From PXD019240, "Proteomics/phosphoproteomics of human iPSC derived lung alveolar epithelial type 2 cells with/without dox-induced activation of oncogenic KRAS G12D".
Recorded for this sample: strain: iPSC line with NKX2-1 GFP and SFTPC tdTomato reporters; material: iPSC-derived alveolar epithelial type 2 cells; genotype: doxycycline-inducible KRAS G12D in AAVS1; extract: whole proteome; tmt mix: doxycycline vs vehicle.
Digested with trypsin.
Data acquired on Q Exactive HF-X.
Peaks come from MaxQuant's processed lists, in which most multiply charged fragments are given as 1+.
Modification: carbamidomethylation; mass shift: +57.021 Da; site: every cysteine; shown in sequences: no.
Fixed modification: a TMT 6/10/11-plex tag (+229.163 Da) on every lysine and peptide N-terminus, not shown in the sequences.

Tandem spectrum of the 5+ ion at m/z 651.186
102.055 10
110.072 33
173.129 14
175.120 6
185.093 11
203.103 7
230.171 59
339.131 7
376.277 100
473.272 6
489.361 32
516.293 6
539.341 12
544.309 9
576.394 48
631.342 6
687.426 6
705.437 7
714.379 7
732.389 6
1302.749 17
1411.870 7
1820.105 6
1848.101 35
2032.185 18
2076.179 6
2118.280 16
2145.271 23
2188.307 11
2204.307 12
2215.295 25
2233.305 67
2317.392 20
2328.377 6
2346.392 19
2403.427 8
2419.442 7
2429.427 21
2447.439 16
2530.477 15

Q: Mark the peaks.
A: immonium E at 102.055 | internal PS at 185.093 | internal TT at 203.103 | intact tag at 230.171 | y1 at 376.277 | b2 at 473.272 | y2 at 489.361 | b3 at 544.309 | y3 at 576.394 | b4 at 631.342 | y4-H2O at 687.426 | y4 at 705.437 | b5-H2O at 714.379 | b5 at 732.389 | a11 at 1820.105 | b11 at 1848.101 | b13 at 2032.185 | b14 at 2145.271 | b16-NH3 at 2328.377 | b17-NH3 at 2429.427 | b18-NH3 at 2530.477

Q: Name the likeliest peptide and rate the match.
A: WGASTATTQKKPSISITTESLK (0.99)

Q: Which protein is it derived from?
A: Apoptotic chromatin condensation inducer in the nucleus (ACIN1, Q9UKV3), residues 851 to 872.

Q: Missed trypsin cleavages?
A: The number of missed sites is 1: after K10.

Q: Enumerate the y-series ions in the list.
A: y1, y2, y3 and y4.

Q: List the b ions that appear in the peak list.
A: b2, b3, b4, b5, b11, b13 and b14.